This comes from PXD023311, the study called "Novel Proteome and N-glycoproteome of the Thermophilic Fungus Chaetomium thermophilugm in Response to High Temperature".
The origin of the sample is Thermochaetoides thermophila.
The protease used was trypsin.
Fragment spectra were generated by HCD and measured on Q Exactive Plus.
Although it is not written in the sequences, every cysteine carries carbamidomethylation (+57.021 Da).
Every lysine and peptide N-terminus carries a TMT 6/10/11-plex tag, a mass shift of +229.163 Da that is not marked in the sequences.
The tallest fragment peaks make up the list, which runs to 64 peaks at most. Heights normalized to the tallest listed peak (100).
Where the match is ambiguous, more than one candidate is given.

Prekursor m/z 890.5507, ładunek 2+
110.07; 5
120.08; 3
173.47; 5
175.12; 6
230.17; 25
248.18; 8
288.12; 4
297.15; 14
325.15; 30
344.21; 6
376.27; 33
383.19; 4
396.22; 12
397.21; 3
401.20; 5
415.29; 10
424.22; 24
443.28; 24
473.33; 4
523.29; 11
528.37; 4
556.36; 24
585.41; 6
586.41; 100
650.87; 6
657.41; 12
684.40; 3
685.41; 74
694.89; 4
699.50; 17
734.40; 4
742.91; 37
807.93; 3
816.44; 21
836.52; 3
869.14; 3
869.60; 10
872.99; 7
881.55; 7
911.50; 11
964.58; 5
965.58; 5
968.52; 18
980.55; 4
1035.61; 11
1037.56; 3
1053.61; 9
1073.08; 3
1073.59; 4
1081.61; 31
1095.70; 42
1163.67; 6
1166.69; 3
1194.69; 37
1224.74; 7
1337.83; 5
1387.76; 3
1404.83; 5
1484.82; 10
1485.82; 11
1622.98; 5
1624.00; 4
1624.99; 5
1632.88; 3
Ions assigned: 376.27 (y1 +K), 586.41 (y3 +PI), 699.50 (y4 +I), 869.60 (y6 +GI), 1095.70 (y8 +PE), 1224.74 (y9 +E), 1337.83 (y10 +L), 344.21 (b2 +GG), 443.28 (b3 +V), 556.36 (b4 +L), 685.41 (b5 +E), 911.50 (b7 +PE), 968.52 (b8 +G), 1081.61 (b9 +I), 1194.69 (b10 +I), 1404.83 (b12 +PI), 415.29 (a3), 528.37 (a4), 657.41 (a5), 1053.61 (a9), 1166.69 (a10), 881.55 (precursor-H2O^2+), 397.21 (PEGI internal), 230.17 (cleaved tag)
First choice: GGVLEPEGIIPIK
Chance of being right: 99%
Not ruled out: none close
Calculated mass: 1779.0912 Da; Intensity explained: 62%; Bonds covered: 9 of 12; Source protein: Acetyl-CoA carboxylase-like protein (CTHT_0021690, G0S3L5); Protein positions: 2063-2075; Protein's organism: Chaetomium thermophilum; Order taken from the database: G1-G2, P6-E7, P11-I12